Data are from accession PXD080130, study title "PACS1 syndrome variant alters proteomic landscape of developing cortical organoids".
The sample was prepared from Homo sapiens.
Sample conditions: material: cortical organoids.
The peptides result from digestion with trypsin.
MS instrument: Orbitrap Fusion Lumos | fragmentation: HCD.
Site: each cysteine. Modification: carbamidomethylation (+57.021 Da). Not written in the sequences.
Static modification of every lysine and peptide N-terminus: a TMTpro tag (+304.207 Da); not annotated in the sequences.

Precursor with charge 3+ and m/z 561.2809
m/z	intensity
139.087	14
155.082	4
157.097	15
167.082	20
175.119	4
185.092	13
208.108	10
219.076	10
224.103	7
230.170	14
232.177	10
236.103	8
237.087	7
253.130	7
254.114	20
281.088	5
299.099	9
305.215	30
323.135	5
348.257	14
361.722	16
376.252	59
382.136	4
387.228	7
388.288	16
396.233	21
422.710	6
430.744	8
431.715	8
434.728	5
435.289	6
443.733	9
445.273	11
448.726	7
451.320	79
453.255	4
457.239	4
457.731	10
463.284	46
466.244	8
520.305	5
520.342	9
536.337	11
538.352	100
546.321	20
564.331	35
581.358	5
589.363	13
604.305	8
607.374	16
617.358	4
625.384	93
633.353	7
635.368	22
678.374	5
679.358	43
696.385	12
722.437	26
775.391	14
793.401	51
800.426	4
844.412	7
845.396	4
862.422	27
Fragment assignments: y2+ at 538.352, y3+ at 625.384, y1+ at 451.320, b1+ at 376.252, b5+ at 793.401, b2+ at 463.284, b4+ at 679.358, b3+ at 564.331, cleaved tag at 305.215, b6-H3PO4+ at 862.422, y4+ at 722.437, y5-H3PO4++ at 396.233, b3-H2O+ at 546.321, int. PS-H2O at 167.082, y4++ at 361.722, y3-H2O+ at 607.374, int. PS-CO at 157.097, a1+ at 348.257, b5-H2O+ at 775.391, int. PS at 185.092, b2-H2O+ at 445.273, a3+ at 536.337, y2-H2O+ at 520.342, a2+ at 435.289, y6-H3PO4++ at 453.255
Assignment: ASTDNS(+79.97)PSSK (99%)
Modified residues: phosphorylation on S6 | Calculated monoisotopic mass: 1680.8217 Da | Intensity explained: 71% | Taxon: Homo sapiens | Residues whose order the peaks leave open: none